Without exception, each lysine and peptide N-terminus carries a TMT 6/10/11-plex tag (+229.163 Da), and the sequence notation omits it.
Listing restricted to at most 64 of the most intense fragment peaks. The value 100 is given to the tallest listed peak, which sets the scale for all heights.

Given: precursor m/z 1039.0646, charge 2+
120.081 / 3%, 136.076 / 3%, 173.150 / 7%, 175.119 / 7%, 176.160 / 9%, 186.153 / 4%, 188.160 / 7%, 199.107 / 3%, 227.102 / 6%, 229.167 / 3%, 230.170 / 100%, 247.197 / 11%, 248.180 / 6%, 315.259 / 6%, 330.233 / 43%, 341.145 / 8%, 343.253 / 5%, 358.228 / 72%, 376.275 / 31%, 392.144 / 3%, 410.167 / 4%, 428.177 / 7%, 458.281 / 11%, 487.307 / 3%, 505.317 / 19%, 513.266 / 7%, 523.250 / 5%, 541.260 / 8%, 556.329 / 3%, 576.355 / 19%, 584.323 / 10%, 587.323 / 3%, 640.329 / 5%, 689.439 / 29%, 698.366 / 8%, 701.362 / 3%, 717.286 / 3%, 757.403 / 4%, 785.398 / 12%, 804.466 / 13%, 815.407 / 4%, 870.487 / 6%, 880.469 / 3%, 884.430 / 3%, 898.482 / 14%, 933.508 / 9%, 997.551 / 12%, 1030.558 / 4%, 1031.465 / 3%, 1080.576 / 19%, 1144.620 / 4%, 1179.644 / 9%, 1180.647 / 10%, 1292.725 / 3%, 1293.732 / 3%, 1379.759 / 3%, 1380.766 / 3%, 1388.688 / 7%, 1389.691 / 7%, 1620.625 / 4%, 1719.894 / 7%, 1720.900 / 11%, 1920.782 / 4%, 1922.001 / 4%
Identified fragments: 376.275 y1; 505.317 y2; 576.355 y3; 689.439 y4; 804.466 y5; 933.508 y6; 1080.576 y7; 1179.644 y8; 1292.725 y9; 1379.759 y10; 1719.894 y13; 358.228 b1; 584.323 b3; 698.366 b4; 785.398 b5; 898.482 b6; 997.551 b7; 1144.620 b8; 1388.688 b10; 487.307 y2-H2O; 880.469 b6-H2O; 330.233 a1; 556.329 a3; 757.403 a5; 870.487 a6; 1030.558 p-NH3(2+); 199.107 int(PE-CO); 227.102 int(PE); 341.145 int(PEN); 392.144 int(FED); 428.177 int(PENS); 541.260 int(PENSL); 640.329 int(PENSLV); 120.081 imm F; 230.170 intact tag; 1180.647 y8+i; 1293.732 y9+i; 1380.766 y10+i; 1389.691 b10+i; 1720.900 y13+i
Top hit: QPENSLVFEDLAEK - very strong, 99%
PTMs: only the fixed ones; Theoretical neutral mass: 2076.1145 Da; Mass error: +0.1 ppm; Matched intensity: 81%; Backbone bonds with an ion: 12 of 13; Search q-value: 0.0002; Precursor neutral mass: 2076.115 Da; Residues the ladder does not order: P2-E3

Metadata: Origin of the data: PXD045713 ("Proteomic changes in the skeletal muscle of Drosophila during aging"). The sample analysed here came from Drosophila melanogaster. Sample details: run type: fraction series; strain: w1118; material: thorax (skeletal muscle), male; mixed conditions: age 1 week and 8 weeks; fraction: 8. The digest was prepared with trypsin. MS instrument: Orbitrap Fusion | fragmentation: HCD.